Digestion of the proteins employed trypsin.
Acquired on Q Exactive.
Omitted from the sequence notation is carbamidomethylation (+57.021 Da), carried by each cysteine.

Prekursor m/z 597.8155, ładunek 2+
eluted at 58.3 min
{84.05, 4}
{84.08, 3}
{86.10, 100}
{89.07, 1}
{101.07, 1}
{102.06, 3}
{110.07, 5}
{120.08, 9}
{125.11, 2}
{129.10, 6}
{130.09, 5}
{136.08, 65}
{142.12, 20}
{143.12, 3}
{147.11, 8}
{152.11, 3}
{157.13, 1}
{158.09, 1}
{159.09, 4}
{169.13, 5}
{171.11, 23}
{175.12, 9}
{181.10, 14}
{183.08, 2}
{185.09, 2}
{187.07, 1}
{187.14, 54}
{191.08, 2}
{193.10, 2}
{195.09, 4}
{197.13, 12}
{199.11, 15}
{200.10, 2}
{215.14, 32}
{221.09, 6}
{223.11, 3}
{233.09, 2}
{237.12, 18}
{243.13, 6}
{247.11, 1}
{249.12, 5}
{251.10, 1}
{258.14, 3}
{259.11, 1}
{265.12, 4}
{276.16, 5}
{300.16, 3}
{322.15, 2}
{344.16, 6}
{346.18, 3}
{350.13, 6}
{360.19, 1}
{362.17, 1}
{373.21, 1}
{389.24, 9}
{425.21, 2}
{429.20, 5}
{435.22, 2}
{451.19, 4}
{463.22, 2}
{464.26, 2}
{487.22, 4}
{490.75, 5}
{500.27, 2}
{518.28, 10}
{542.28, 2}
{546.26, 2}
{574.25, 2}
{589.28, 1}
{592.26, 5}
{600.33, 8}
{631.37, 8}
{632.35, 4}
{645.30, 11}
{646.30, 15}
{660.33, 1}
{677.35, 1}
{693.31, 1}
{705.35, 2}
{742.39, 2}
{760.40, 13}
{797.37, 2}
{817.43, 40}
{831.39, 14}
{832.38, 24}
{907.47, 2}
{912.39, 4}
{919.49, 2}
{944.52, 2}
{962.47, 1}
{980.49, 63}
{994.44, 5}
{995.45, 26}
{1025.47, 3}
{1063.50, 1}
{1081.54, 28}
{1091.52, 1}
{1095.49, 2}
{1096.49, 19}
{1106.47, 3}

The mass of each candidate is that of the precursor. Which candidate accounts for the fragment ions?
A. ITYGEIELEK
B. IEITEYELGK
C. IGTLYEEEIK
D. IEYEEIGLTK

Candidate A: ITYGEIELEK.

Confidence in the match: confident, 99%
Identified fragments: 147.11 -> y1+, 276.16 -> y2+, 389.24 -> y3+, 518.28 -> y4+, 631.37 -> y5+, 760.40 -> y6+, 817.43 -> y7+, 980.49 -> y8+, 490.75 -> y8++, 1081.54 -> y9+, 215.14 -> b2+, 435.22 -> b4+, 677.35 -> b6+, 129.10 -> y1-H2O+, 130.09 -> y1-NH3+, 258.14 -> y2-H2O+, 500.27 -> y4-H2O+, 197.13 -> b2-H2O+, 360.19 -> b3-H2O+, 546.26 -> b5-H2O+, 187.14 -> a2+, 187.07 -> internal GE, 193.10 -> internal YG-CO, 221.09 -> internal YG, 237.12 -> internal TY-CO, 243.13 -> internal EI, 247.11 -> internal TY-H2O, 265.12 -> internal TY, 300.16 -> internal GEI, 350.13 -> internal YGE, 429.20 -> internal GEIE, 463.22 -> internal YGEI, 84.05 -> E-H2O immonium, 84.08 -> K-NH3 immonium, 86.10 -> L/I immonium, 102.06 -> E immonium, 136.08 -> Y immonium